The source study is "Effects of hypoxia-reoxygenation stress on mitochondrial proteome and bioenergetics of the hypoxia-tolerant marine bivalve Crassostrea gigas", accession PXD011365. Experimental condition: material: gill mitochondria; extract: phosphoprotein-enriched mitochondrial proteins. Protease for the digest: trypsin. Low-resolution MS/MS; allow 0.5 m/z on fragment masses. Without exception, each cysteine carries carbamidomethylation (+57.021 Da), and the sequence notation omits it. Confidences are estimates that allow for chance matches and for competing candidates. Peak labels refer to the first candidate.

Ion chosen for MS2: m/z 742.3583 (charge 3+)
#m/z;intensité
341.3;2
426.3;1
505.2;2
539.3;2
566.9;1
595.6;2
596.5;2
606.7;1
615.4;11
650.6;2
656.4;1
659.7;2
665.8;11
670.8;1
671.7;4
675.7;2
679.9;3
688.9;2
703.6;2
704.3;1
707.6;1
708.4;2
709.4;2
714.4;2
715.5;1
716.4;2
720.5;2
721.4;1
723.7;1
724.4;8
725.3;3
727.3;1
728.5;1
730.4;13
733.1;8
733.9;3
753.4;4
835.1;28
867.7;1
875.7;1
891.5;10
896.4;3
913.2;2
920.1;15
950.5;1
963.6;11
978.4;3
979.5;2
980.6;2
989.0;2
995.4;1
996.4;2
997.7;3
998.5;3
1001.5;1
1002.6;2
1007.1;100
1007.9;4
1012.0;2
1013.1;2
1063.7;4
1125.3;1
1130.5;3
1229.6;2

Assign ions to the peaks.
m/z 539.3: b6-18
m/z 615.4: y10(2+)
m/z 665.8: b12(2+) or y17-18(3+)
m/z 679.9: y11(2+)
m/z 709.4: y18(3+)
m/z 720.5: b7
m/z 721.4: b7 M+1
m/z 753.4: y12(2+)
m/z 835.1: y13(2+)
m/z 891.5: y14(2+)
m/z 896.4: y7
m/z 920.1: y15(2+)
m/z 963.6: y16(2+)
m/z 996.4: b9
m/z 1002.6: b17-18(2+)
m/z 1007.1: y17(2+)
m/z 1063.7: y18(2+)

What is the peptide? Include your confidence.
VLSSGIYFEPHVFEDWDGK
Assignment confidence: confident, 99%
Other possibilities: none

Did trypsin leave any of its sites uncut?
None present.

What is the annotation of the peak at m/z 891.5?
The peak at m/z 891.5 is y14(2+): the last 14 residues (IYFEPHVFEDWDGK), charge 2+.

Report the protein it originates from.
GPR158/179 extracellular domain-containing protein (CGI_10023194, K1QCR0), residues 546 to 564; it is shared, with other genes numbering 2.